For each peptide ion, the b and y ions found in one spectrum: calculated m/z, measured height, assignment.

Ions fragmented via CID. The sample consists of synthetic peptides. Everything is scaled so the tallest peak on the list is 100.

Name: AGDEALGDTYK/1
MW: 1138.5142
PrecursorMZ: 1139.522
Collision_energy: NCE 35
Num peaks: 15
373.1354 4 b4
411.2238 23 y3
444.1725 6 b5
526.2507 13 y4
557.2566 10 b6
583.2722 53 y5
614.2780 10 b7
696.3563 52 y6
729.3050 25 b8
767.3934 55 y7
830.3527 21 b9
896.4360 100 y8
993.4160 25 b10
1011.4630 35 y9
1068.4844 14 y10

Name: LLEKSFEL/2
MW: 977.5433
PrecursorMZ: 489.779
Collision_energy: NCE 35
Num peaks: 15
227.1754 32 b2
242.6601 8 b4++
261.1445 4 y2
356.2180 6 b3
359.7103 2 b6++
376.6949 5 y6++
408.2129 3 y3
424.2316 45 b7++
433.2369 16 y7++
571.3450 2 b5
623.3399 9 y5
718.4134 10 b6
752.3825 100 y6
847.4560 50 b7
865.4666 9 y7

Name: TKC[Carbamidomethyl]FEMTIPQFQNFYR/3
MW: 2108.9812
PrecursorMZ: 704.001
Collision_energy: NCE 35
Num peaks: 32
230.1499 3 b2
243.1290 1 y3++
338.1823 3 y2
437.7140 2 y6++
449.6935 3 b7++
485.2507 3 y3
501.7432 2 y7++
506.2355 11 b8++
537.2490 2 b4
550.2696 100 y8++
554.7619 2 b9++
599.2936 8 y4
606.8116 11 y9++
618.7912 5 b10++
657.3355 4 y10++
666.2916 9 b5
692.3254 13 b11++
722.8557 2 y11++
727.3522 6 y5
756.3547 4 b12++
787.3770 2 y12++
797.3320 3 b6
813.3762 4 b13++
860.9113 1 y13++
874.4206 11 y6
886.9104 3 b14++
898.3798 9 b7
940.9266 2 y14++
968.4420 2 b15++
1002.4792 4 y7
1011.4638 60 b8
1099.5320 39 y8

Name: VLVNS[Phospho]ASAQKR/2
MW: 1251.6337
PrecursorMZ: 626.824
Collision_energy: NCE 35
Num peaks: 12
213.1598 2 b2
312.2282 1 b3
426.2711 2 b4
471.2137 1 y8++
502.3096 3 y4
520.7479 5 y9++
539.7682 1 b10++
577.2899 100 y10++
589.3416 5 y5
660.3787 4 y6
827.3771 2 y7
941.4200 1 y8

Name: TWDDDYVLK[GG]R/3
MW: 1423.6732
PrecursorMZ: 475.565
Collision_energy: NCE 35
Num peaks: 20
175.1190 7 y1
209.1321 1 y2++
265.6741 19 y3++
288.1343 21 b2
315.2083 16 y4++
396.7400 14 y5++
403.1612 3 b3
417.2568 41 y2
454.2534 7 y6++
511.7669 8 y7++
518.1882 3 b4
530.3409 100 y3
569.2804 65 y8++
625.7880 1 b9++
629.4093 17 y4
633.2151 17 b5
662.3200 14 y9++
792.4727 1 y5
796.2784 41 b6
895.3469 12 b7

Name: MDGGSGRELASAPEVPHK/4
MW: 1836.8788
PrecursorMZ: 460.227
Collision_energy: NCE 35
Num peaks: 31
147.1128 1 y1
240.6501 4 y4++
247.0747 11 b2
304.0962 1 b3
353.6978 33 y6++
381.2245 9 y3
389.2163 6 y7++
393.2119 1 y11+++
395.6610 1 b8++
432.7323 6 y8++
445.2456 2 y12+++
448.1497 22 b5
452.2031 14 b9++
468.2509 2 y9++
480.2929 4 y4
487.7216 3 b10++
493.2634 5 y14+++
505.1711 1 b6
512.2706 4 y15+++
524.7929 2 y10++
531.2377 82 b11++
566.7562 5 b12++
569.6201 100 y17+++
589.3142 2 y11++
609.3355 3 y5
615.2826 1 b13++
679.8039 6 b14++
706.3882 30 y6
729.3381 1 b15++
777.4254 2 y7
864.4574 2 y8

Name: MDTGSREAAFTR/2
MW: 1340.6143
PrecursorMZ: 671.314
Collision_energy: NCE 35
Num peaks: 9
494.2722 1 y4
548.2807 100 y10++
565.3093 4 y5
648.2770 2 b6
694.3519 3 y6
777.3196 2 b7
919.3938 2 b9
1066.4623 2 b10
1167.5099 2 b11

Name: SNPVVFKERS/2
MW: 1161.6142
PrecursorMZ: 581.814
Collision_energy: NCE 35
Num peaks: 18
202.0822 2 b2
262.1510 2 y2
299.1350 1 b3
383.2163 3 y6++
391.1936 5 y3
398.2034 2 b4
432.7505 2 y7++
481.2769 100 y8++
497.2718 3 b5
519.2885 7 y4
529.2931 27 b9++
538.2984 5 y9++
644.3402 1 b6
666.3569 16 y5
765.4254 12 y6
864.4938 2 y7
901.4778 1 b8
961.5466 14 y8

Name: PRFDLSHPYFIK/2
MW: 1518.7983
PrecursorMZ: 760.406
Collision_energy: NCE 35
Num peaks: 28
254.1611 3 b2
260.1969 4 y2
401.2296 3 b3
402.7238 1 y6++
407.2653 9 y3
427.2194 8 b7++
475.7458 4 b8++
502.7818 1 y8++
516.2565 40 b4
557.2775 42 b9++
570.3286 5 y4
629.3406 12 b5
630.8116 100 b10++
633.8295 1 y10++
667.3813 62 y5
687.3537 74 b11++
711.8801 6 y11++
716.3726 15 b6
804.4403 4 y6
853.4315 100 b7
891.4723 4 y7
950.4843 2 b8
1004.5564 24 y8
1113.5476 13 b9
1119.5834 2 y9
1260.6160 11 b10
1266.6517 6 y10
1373.7001 7 b11

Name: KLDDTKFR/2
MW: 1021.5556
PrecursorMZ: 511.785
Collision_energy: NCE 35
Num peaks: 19
175.1190 14 y1
242.1863 11 b2
276.1686 10 y4++
322.1874 11 y2
333.6821 6 y5++
351.1951 4 b6++
357.2133 21 b3
391.1956 15 y6++
424.7292 6 b7++
447.7376 58 y7++
450.2823 11 y3
472.2402 47 b4
551.3300 65 y4
573.2878 4 b5
666.3569 43 y5
701.3828 6 b6
781.3839 100 y6
848.4512 7 b7
894.4680 66 y7

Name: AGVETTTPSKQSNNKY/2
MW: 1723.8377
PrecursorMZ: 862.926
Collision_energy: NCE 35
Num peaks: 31
310.1761 3 y2
357.1768 2 b4
424.2191 6 y3
458.2245 6 b5
484.7434 1 y8++
486.7535 1 b10++
538.2620 3 y4
583.7936 6 y10++
625.2940 29 y5
651.3203 3 b13++
660.3199 7 b7
684.8413 24 y12++
708.3417 12 b14++
753.3526 8 y6
757.3727 4 b8
772.3892 27 b15++
798.8969 25 y14++
827.4076 15 y15++
844.4047 39 b9
881.4476 4 y7
968.4796 12 y8
972.4996 3 b10
1065.5323 100 y9
1100.5582 15 b11
1166.5801 41 y10
1187.5902 6 b12
1267.6277 20 y11
1301.6332 11 b13
1368.6754 11 y12
1415.6761 8 b14
1497.7180 3 y13

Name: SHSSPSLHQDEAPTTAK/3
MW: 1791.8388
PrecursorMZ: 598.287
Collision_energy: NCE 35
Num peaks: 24
225.0982 19 b2
312.1302 3 b3
399.1623 1 b4
417.1987 4 b8++
481.2279 7 b9++
517.2980 7 y5
538.7414 4 b10++
549.2647 9 y10++
588.3351 8 y6
605.8068 1 y11++
638.7812 3 b12++
649.3228 2 y12++
696.3311 4 b7
697.8492 19 y13++
717.3777 5 y7
737.8315 2 b14++
741.3652 50 y14++
784.8812 100 y15++
823.8739 3 b16++
832.4047 10 y8
833.3900 7 b8
960.4633 8 y9
961.4486 4 b9
1097.5222 3 y10